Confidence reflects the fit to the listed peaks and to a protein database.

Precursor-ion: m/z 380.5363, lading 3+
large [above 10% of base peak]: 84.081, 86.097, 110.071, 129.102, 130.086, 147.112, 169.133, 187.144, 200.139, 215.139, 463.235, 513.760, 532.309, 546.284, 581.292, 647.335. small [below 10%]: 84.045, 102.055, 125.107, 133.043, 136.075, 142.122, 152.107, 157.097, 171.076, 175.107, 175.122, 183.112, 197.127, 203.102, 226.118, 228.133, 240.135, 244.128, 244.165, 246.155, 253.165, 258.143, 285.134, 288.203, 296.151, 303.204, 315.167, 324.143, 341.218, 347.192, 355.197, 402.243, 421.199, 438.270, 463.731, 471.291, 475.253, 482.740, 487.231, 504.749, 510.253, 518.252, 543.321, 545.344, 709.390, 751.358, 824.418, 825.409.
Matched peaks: 86.097 is Imm-L/I; 129.102 is y1-18; 187.144 is a2; 147.112 is y1; 84.081 is Imm-K-17; 130.086 is y1-17; 200.139 is int. KA; 463.235 is y8^2; 513.760 is y9^2; 215.139 is b2; 581.292 is y5; 824.418 is y7; 709.390 is y6; 136.075 is Imm-Y; 347.192 is y3; 175.107 is int. TT-28; 84.045 is Imm-E-18; 258.143 is y2-18; 102.055 is Imm-E; 510.253 is y4; 355.197 is y6^2; 244.128 is int. DK; 504.749 is y9-18^2; 203.102 is int. TT; 197.127 is b2-18; 315.167 is int. DKA
Peptide candidates:
1. LTTDKAYAEK (99%)
Mods: none
Chemical formula: C50H82N12O18
Calculated mass: 1138.5870 Da
Precursor error: +0.1 ppm
Precursor neutral mass: 1138.587 Da
Order not fixed by the main ion series: A8-E9

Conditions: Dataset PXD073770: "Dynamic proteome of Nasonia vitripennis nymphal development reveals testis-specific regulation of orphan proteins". This sample is of Nasonia vitripennis origin. Enzymatic digestion was performed using trypsin. Tandem mass spectra were obtained on Q Exactive HF.